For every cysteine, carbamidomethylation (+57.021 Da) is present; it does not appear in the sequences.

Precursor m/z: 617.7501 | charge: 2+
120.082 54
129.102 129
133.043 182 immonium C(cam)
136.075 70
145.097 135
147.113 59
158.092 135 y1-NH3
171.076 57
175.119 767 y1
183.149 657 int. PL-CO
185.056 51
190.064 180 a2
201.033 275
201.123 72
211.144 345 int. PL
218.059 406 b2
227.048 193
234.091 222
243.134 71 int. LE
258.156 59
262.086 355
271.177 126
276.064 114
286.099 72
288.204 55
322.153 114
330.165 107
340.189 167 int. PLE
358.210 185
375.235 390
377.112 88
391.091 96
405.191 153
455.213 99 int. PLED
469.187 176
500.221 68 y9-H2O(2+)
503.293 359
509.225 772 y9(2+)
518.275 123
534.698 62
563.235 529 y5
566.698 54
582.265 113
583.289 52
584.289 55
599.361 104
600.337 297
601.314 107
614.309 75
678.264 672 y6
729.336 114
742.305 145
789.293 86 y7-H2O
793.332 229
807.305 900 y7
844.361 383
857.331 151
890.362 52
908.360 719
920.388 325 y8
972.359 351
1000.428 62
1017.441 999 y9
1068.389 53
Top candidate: GCPLEDGCGNR
Confidence: 99%
Chemical formula: C46H75N17O19S2; Mass error: -0.8 ppm; Explained intensity: 51%; Cleavages seen: 6 of 10; Observed mass: 1233.486 Da

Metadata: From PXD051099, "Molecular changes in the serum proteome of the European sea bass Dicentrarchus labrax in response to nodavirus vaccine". Sampled organism(s): Dicentrarchus labrax. The study characterises the serum proteome of European sea bass by shotgun proteomics and compares serum from fish vaccinated against red-spotted grouper nervous necrosis nodavirus (RGNNV) with serum from unvaccinated fish. Experimental condition: material: blood serum. Digest: trypsin. The data come from Orbitrap Exploris 480.